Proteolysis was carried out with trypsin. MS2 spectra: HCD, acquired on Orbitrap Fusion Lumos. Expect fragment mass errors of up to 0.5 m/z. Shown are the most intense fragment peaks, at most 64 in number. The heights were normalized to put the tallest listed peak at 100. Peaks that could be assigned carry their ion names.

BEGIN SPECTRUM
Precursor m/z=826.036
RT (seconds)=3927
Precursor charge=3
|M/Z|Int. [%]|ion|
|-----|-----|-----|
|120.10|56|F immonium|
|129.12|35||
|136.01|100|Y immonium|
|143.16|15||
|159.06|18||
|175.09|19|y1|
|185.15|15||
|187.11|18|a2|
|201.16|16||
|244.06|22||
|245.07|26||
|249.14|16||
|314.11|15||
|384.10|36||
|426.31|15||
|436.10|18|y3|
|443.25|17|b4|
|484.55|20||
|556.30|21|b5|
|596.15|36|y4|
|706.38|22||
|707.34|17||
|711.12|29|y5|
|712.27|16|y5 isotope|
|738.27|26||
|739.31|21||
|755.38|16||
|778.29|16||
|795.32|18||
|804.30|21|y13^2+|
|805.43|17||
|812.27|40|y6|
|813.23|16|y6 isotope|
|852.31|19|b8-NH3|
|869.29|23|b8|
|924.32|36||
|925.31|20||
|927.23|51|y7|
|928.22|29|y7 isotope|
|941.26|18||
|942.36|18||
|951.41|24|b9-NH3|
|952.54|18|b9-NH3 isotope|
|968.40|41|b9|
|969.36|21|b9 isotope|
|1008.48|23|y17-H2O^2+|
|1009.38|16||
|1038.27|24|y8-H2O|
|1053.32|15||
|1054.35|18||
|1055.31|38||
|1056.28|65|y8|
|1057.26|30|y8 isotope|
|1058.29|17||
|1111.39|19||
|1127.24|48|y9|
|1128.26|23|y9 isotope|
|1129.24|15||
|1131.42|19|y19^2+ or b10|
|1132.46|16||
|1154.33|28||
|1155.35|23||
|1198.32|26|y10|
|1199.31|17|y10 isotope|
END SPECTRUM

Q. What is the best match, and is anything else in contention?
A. ITNNLGQQVYFAAEDTDC[+57.0215]C[+57.0215]TR [very strong, 99%]

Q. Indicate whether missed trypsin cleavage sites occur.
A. Missed cleavages: none.

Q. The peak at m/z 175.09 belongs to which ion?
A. m/z 175.09 corresponds to y1, i.e. the last residue (R), charge 1+.